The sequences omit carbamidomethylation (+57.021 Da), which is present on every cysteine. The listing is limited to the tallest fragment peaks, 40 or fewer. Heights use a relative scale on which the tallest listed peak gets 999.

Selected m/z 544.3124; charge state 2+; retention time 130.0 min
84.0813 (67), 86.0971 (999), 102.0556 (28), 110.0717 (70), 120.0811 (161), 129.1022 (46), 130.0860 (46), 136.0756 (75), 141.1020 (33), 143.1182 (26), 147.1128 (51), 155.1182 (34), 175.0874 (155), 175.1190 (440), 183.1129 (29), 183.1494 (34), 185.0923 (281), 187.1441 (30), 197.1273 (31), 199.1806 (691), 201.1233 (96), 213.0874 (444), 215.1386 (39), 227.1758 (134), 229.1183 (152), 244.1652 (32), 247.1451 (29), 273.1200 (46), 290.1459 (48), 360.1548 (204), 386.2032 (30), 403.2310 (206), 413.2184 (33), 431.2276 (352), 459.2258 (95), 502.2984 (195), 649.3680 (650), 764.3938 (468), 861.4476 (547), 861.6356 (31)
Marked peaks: 86.0971: imm L/I, 120.0811: imm F, 175.1190: y(1), 185.0923: internal PD-CO, 199.1806: a(2), 201.1233: internal ID-CO, 213.0874: internal PD, 227.1758: b(2), 229.1183: internal ID, 247.1451: internal FV, 273.1200: y(2)-NH3, 290.1459: y(2), 360.1548: internal PDF, 386.2032: y(3)-NH3, 403.2310: y(3), 431.2276: y(7)++, 459.2258: internal PDFV, 502.2984: y(4), 649.3680: y(5), 764.3938: y(6), 861.4476: y(7)
Call: LLPDFVIDR
P(correct): 0.99
PTMs: none
Chemical formula: C51H82N12O14
Explained intensity: 88%
Observed mass: 1086.610 Da

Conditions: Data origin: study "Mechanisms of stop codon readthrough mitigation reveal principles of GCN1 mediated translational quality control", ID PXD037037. Species in the dataset: Caenorhabditis elegans and Homo sapiens. Protein digestion was performed with trypsin. Instrument: Q Exactive HF; fragmentation: HCD.